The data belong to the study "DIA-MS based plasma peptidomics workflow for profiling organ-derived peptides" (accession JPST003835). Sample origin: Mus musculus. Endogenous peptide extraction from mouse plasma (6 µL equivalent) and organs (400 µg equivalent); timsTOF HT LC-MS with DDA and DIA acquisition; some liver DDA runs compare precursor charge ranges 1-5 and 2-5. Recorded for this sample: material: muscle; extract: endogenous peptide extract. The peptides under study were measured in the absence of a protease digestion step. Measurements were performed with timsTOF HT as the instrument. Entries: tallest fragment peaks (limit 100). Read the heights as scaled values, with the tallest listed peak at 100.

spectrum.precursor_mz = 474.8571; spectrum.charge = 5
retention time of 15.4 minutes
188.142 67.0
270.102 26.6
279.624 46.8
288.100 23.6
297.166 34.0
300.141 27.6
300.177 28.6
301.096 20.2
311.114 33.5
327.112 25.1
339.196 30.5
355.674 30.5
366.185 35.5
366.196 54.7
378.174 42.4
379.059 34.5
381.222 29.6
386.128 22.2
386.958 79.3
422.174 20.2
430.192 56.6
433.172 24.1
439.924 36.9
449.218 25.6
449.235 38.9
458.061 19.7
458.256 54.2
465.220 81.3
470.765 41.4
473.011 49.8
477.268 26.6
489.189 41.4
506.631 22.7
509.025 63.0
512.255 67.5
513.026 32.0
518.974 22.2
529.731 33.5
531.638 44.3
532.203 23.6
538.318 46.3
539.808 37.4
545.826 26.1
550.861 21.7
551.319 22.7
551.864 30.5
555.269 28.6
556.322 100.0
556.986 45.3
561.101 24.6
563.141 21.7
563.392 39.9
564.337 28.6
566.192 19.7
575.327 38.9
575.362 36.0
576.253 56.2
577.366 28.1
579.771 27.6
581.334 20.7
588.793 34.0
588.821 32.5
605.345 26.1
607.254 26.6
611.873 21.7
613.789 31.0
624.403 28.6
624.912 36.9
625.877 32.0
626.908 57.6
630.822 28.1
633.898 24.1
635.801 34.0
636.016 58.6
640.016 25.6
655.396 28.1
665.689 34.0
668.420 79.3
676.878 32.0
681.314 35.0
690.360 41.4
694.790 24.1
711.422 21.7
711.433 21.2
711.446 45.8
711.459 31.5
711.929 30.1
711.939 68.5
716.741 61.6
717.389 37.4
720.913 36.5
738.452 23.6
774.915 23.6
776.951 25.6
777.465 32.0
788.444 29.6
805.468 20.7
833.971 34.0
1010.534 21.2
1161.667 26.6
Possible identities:
  M(ox)RGSQAGGGMSSFKTRVKSRIL | very likely
Mods: oxidation on M1
Cleavages seen: 8 of 21
Protein: Seminal vesicle secretory protein 5 (Svs5, P30933)
Taxon: Mus musculus
Measured neutral mass: 2369.249 Da
Fragment matches: y15+++ 556.322 | b5-CH4SO 512.255 | b4-H2O 430.192 | b5 576.253 | b5-H2O++ 279.624 | y16+++ 575.327 | b3-CH4SO 297.166 | y15++ 833.971 | y12++ M+1 711.929 | y10++ 624.403 | y13++ 776.951 | y9++ 550.861 | y12++ 711.433 | y14++ 805.468